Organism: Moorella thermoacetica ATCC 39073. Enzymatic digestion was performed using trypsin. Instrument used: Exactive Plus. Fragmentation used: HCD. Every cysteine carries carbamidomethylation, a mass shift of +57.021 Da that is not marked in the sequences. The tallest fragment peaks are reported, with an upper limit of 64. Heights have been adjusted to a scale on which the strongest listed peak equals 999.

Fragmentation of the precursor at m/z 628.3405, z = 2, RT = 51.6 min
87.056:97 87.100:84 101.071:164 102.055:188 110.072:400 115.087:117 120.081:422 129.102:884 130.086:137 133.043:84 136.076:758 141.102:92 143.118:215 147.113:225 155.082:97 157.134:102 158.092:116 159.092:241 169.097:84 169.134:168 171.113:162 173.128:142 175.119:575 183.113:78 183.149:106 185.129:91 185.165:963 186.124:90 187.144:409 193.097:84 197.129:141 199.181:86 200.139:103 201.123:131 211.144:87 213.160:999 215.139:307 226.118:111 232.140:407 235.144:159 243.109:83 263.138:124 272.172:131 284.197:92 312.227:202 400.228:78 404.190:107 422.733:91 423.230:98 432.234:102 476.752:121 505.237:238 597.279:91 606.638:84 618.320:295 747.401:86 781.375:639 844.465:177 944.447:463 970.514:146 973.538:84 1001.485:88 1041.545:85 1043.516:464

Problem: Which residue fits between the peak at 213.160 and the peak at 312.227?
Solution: The observed gap, 99.067, agrees with the residue mass of valine (V), 99.068.

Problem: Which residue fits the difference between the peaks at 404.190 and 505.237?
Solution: Between the peaks lies a gap of 101.047, matching threonine (T), for which the residue mass is 101.048.

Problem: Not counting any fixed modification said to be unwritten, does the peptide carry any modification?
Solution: No modification to report.

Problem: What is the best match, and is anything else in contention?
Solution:
  VIVYYLTGDGR (99%)

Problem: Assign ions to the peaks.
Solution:
136.08  Y immonium
158.09  y1-NH3
175.12  y1
185.17  a2
187.14  int. LT-CO
197.13  int. LT-H2O
213.16  b2
215.14  int. LT
232.14  y2
235.14  int. VY-CO
263.14  int. VY
312.23  b3
404.19  y4
505.24  y5
618.32  y6
944.45  y8
1043.52  y9